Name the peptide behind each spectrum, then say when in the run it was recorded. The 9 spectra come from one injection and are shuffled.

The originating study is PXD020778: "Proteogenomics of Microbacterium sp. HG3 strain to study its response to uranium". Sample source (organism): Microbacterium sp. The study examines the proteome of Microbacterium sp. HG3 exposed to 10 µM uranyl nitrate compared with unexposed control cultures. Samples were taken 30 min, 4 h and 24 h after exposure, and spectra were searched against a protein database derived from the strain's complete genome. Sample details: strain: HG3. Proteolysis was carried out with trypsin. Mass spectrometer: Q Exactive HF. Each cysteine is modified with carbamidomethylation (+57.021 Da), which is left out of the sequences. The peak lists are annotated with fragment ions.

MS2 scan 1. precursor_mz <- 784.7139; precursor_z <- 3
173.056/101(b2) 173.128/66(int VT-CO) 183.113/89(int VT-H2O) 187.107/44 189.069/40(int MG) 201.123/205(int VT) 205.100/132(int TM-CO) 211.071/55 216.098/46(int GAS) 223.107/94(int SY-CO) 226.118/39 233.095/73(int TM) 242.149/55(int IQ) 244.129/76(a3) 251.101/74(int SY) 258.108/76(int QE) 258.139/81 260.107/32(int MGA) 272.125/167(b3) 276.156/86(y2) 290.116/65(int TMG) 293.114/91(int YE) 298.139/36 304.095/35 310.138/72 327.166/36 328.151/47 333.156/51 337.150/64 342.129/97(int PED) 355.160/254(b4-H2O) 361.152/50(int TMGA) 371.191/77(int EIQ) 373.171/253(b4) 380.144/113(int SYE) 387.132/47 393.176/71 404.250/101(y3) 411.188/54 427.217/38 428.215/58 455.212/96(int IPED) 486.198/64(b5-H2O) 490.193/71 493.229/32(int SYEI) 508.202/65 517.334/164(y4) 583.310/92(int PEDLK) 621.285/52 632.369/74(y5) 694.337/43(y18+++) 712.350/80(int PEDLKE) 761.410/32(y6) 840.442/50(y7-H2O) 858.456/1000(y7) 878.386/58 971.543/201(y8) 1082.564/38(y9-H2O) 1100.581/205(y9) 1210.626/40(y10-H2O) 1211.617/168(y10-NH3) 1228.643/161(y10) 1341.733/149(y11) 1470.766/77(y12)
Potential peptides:
1. GDVTMGASYEIQEIPEDLKEK - 99%
Elution time: 71.9 minutes

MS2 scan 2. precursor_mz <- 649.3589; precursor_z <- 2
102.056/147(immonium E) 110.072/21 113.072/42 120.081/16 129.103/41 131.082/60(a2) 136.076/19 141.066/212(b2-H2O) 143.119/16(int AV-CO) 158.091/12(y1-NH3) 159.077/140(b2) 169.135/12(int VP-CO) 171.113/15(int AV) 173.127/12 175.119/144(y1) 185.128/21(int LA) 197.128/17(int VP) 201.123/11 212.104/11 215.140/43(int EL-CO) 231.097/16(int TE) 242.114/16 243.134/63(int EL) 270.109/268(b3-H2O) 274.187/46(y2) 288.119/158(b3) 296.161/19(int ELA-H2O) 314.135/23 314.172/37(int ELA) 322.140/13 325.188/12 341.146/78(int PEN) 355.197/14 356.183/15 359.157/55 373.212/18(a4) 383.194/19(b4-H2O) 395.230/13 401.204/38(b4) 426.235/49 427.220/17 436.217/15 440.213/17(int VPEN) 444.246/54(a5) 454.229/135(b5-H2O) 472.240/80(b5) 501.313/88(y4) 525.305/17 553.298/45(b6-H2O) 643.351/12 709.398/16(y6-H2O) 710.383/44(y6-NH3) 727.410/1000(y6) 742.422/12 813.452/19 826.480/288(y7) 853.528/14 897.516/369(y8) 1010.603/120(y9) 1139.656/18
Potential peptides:
1. GTELAVPENIVR - 99%
Elution time: 56.1 minutes

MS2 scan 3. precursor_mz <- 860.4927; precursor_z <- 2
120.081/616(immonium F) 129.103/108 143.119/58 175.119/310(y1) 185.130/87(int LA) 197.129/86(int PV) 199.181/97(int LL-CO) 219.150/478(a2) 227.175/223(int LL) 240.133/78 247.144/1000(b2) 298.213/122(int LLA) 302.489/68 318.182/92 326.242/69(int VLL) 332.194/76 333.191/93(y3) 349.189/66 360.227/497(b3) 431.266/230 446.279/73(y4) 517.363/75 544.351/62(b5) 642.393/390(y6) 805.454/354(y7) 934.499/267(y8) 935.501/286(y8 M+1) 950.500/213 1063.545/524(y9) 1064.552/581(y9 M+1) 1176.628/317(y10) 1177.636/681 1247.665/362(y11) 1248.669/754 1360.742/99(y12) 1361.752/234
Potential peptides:
1. FVLLALEEYPVLASR - 90%
Elution time: 111.3 minutes

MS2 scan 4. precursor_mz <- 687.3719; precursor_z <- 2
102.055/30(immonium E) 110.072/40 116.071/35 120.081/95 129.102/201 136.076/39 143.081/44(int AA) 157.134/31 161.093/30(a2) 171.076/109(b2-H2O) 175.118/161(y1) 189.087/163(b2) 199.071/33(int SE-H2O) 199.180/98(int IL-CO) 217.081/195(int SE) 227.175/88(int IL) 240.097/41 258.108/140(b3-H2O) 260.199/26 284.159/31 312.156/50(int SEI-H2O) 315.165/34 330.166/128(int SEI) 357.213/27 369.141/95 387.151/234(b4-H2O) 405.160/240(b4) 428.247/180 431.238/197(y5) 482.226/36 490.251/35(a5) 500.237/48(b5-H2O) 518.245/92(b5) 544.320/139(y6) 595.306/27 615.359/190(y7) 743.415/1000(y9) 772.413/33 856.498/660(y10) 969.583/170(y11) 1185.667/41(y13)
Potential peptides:
1. STSEILGAALGGAAR - 99%
Elution time: 63.9 minutes

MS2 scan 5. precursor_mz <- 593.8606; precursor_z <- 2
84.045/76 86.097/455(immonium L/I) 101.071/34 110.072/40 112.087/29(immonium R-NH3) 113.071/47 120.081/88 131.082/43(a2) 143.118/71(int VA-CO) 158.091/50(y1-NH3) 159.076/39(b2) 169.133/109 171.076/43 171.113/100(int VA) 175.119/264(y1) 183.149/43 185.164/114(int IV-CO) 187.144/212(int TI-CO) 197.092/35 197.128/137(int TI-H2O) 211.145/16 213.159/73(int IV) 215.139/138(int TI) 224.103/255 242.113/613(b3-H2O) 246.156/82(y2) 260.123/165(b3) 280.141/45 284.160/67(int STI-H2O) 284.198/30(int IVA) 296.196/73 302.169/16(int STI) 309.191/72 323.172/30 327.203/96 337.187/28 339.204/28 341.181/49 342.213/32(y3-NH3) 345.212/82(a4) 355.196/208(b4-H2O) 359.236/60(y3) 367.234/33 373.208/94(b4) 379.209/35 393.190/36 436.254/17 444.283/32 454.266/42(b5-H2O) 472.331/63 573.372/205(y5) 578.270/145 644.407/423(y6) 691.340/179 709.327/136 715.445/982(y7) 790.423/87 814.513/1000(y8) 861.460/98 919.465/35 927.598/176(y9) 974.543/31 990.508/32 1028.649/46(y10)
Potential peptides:
1. ASTIVAATLLAR - 90%
2. ASTLVAATLLAR - 5%
Apparently also in the isolation window: AAHVADGSPLAVLNASMR, 3+, precursor 593.98. Ions: 280.141 = b3; 379.209 = b4; 393.190 = y3; 578.270 = y5; 709.327 = b8; 790.423 = y7; 861.460 = y8; 919.465 = b10; 974.543 = y9
Elution time: 65.1 minutes

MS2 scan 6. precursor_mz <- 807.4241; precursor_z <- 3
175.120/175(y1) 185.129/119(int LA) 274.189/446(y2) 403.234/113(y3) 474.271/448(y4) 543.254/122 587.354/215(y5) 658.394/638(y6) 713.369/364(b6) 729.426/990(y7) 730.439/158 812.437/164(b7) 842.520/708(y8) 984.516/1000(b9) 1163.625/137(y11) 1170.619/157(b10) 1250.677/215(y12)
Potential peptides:
1. RVLDNDVTAWSSSFLAALAEVR - 99%
Elution time: 122.2 minutes

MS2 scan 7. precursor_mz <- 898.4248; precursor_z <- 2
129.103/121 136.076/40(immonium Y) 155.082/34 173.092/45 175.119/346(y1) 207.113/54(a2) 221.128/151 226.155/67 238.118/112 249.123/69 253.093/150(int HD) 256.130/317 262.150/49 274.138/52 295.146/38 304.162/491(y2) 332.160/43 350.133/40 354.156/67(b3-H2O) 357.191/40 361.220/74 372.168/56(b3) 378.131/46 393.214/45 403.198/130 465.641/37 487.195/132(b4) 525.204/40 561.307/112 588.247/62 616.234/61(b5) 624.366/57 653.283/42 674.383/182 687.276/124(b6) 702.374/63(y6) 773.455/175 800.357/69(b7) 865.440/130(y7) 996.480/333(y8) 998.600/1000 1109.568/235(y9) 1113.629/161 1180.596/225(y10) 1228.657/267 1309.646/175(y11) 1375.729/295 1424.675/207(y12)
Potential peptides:
1. FSHDEAIMYGIIDER - 90%
Apparently also in the isolation window: ATTFFDDPKVIAEVSR, 2+, precursor 898.47. Ions: 173.092 = b2; 262.150 = y2; 274.138 = b3; 361.220 = y3; 674.383 = y6; 773.455 = y7; 998.600 = y9; 1113.629 = y10; 1228.657 = y11; 1375.729 = y12
Elution time: 68.9 minutes

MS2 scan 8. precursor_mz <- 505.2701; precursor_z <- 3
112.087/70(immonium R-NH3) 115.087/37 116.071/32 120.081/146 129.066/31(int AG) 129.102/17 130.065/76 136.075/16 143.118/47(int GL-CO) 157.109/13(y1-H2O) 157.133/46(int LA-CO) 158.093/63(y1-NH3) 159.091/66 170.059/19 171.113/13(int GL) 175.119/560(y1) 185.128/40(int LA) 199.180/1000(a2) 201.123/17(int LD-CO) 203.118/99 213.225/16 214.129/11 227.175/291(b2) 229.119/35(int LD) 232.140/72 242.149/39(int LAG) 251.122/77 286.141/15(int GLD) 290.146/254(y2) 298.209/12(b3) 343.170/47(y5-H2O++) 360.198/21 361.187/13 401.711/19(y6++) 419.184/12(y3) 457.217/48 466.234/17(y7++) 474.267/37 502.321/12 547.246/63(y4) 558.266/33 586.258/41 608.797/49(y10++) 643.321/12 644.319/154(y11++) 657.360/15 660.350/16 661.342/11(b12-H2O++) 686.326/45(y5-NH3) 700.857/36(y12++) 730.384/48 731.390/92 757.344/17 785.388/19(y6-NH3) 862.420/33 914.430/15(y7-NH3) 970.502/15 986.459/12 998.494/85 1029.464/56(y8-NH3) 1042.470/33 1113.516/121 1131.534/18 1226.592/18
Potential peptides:
1. LLAGLDEVRQEDR - 99%
Elution time: 41.7 minutes

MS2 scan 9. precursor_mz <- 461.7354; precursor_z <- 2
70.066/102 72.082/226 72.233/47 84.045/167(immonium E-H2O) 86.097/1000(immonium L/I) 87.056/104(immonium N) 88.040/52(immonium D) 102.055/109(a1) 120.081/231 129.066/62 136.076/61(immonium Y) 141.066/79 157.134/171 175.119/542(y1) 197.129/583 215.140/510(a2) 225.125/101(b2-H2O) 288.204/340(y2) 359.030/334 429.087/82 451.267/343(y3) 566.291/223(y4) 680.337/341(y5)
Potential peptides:
1. ELNDYLR - 99%
Elution time: 41.2 minutes